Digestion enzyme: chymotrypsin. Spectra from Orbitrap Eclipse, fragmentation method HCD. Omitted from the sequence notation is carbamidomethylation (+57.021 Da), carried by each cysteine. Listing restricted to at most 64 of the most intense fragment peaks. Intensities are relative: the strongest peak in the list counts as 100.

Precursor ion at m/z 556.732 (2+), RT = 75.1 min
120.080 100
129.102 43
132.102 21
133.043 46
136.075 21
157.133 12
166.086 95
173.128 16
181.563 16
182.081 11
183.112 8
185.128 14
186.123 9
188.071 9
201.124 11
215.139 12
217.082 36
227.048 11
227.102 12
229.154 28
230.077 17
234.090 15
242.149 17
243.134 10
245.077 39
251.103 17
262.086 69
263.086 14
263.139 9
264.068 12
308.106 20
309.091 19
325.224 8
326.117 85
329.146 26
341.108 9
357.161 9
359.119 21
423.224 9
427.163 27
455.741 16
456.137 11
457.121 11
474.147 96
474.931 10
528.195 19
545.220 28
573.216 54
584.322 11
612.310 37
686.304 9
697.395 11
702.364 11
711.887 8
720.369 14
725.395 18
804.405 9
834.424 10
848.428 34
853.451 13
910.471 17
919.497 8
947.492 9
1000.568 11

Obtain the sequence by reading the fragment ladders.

Precursor at m/z 556.732 and 2+, hence neutral mass 1111.449 Da.

y series, read from the C-terminus, beginning at water plus a proton (19.018):
y1 166.086: +147.068 = F
y2 326.117: +160.031 = C(+57.02)
y3 427.163: +101.046 = T
Subtract the last y ion from the whole peptide (MH+): 685.29 = residues left unassigned

Reading the b ions from the N-terminus, with a proton (1.007) as the start:
b2 245.077: +244.070 = a gap that fits D + E, or M(+15.99) + P (order open)
b3 359.119: +114.042 = N
b4 474.147: +115.028 = D
b5 573.216: +99.069 = V
b6 686.304: +113.088 = L/I
The gap from the last b ion to the whole peptide (MH+, less water) is 408.14, which corresponds to residues left unassigned

These singly charged ions give only part of the sequence: <gap 244.070>NDVLTCF. Read L as L or I.

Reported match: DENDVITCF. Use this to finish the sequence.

244.070 = DE (calculated 244.070)
Peptide mass: 1111.449 Da (calculated).

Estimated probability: 0.99
Peak assignments:
120.080 → F immonium
133.043 → C(cam) immonium
166.086 → y1+
215.139 → internal IT
217.082 → a2+
230.077 → internal ND
234.090 → internal TC-CO
245.077 → b2+
262.086 → internal TC
308.106 → y2-H2O+
326.117 → y2+
329.146 → internal NDV
341.108 → b3-H2O+
359.119 → b3+
427.163 → y3+
456.137 → b4-H2O+
457.121 → b4-NH3+
474.147 → b4+
545.220 → a5+
573.216 → b5+
686.304 → b6+